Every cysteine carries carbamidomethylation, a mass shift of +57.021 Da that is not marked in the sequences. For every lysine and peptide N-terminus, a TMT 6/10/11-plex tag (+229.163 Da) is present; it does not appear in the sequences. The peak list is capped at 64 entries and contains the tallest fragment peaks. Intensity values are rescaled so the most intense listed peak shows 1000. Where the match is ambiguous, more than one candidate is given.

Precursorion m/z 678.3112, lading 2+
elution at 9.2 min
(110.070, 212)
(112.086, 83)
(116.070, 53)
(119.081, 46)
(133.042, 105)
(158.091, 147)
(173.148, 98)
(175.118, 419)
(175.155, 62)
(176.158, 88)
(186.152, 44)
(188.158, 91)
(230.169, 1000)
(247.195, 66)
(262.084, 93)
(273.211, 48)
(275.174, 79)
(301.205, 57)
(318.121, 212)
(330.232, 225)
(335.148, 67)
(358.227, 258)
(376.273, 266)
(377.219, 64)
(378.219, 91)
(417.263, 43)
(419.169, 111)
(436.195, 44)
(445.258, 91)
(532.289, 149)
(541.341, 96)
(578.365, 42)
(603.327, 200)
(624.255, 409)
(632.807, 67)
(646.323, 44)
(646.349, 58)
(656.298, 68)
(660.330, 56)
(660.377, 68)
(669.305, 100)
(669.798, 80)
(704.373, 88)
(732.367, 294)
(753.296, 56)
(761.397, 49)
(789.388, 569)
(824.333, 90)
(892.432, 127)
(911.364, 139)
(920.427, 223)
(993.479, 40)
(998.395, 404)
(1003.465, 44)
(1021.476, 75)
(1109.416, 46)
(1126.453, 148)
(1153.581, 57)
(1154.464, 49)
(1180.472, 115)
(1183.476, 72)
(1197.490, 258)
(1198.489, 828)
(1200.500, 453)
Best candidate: QSSAEGMTCR
How sure: 99%
Other contenders: none found
Mods: only the fixed ones
Chemical formula: C49[13C]4H91N16[15N]O20S2
Share of listed intensity explained: 61%
Bonds covered: 9 of 9
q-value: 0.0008
Precursor neutral mass: 1354.608 Da
Termini: one end was not made by the enzyme
Residues whose order the peaks leave open: none
Labelled peaks:
cleaved tag 230.169
b6 789.388
y1 175.118
y5 624.255
y9 998.395
b5 732.367
b1 358.227
a1 330.232
b7 920.427
y2-NH3 318.121
b4 603.327
b3 532.289
y1-NH3 158.091
y8 911.364
a7 892.432
y3-NH3 419.169
imm. C(cam) 133.042
prec-H2O++ 669.305
internal-TC 262.084
b2 445.258
y7 824.333
a5 704.373
imm. R-NH3 112.086
prec-NH3++ 669.798
b8 1021.476
y2 335.148
y6 753.296
a6 761.397
y3 436.195
b8-H2O 1003.465
a2 417.263
a8 993.479

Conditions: The peptides come from proteins digested with trypsin. Fragmentation: HCD.